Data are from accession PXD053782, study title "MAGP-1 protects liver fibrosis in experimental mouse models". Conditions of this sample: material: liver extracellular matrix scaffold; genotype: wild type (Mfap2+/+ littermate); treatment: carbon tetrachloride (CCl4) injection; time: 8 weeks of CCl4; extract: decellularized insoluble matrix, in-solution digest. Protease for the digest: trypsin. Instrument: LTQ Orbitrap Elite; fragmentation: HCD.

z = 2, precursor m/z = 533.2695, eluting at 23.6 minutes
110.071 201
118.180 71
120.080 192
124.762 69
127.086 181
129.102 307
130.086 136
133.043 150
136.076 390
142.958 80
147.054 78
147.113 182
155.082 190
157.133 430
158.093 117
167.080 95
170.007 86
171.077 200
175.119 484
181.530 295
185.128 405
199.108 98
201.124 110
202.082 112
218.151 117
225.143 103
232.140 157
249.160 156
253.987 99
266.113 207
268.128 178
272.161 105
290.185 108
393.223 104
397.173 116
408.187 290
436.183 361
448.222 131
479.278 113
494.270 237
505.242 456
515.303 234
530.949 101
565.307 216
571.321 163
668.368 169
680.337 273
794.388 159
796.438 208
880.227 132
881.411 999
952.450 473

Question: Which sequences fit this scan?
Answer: {"IASNS[Formyl]ATAFR": 0.90}

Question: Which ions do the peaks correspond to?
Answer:
m/z 120.080: immonium F
m/z 157.133: a2+
m/z 158.093: y1-NH3+
m/z 175.119: y1+
m/z 185.128: b2+
m/z 272.161: b3+
m/z 393.223: y3+
m/z 494.270: y4+
m/z 565.307: y5+
m/z 680.337: y6+
m/z 794.388: y7+
m/z 881.411: y8+
m/z 952.450: y9+

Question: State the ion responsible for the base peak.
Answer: Peak m/z 881.411 -> y8+: the last 8 residues (SNSATAFR), charge 1+.

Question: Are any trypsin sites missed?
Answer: None present.

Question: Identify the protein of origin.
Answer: Collagen alpha-3(VI) chain (Col6a3, E9PWQ3), residues 1786 to 1795.

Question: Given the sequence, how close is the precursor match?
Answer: Using the theoretical m/z of 533.2698, one obtains an error of -0.6 ppm.